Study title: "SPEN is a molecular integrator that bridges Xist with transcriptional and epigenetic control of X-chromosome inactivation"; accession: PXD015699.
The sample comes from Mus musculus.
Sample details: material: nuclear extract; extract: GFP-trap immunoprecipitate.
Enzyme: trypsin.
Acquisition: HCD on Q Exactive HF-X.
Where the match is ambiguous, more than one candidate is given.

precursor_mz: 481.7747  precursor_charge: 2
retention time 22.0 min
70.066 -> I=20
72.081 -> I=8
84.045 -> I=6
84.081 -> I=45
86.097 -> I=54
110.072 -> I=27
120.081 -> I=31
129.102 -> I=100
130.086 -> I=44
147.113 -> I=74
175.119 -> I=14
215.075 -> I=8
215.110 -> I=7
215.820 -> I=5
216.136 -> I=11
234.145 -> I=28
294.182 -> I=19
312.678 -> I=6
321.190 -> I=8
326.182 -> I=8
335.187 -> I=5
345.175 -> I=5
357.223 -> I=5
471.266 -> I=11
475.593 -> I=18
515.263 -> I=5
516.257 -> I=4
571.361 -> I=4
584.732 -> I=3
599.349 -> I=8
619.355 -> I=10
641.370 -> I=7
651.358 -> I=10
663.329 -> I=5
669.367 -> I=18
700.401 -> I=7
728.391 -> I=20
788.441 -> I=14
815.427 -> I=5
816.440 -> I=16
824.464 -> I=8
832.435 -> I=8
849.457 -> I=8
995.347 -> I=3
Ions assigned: 129.10 y1-H2O, 147.11 y1, 86.10 Imm-L/I, 84.08 Imm-K-NH3, 130.09 y1-NH3, 120.08 Imm-F, 70.07 Imm-P, 294.18 y2, 669.37 b6, 816.44 b7, 788.44 a7, 471.27 b4, 651.36 b6-H2O, 849.46 y7, 326.18 b6-H2O 2+, 832.44 y7-NH3, 641.37 a6, 357.22 b3, 335.19 b6 2+
Assignment: ISRNPTFK
ID confidence: almost certain, 99%
Also possible: none
Mods: none; Chemical formula: C43H71N13O12; Calculated monoisotopic mass: 961.5345 Da; Mass error: +0.3 ppm; Species: Mus musculus; Neutral mass: 961.535 Da; Stretches of unproven order: S2-R3, P5-T6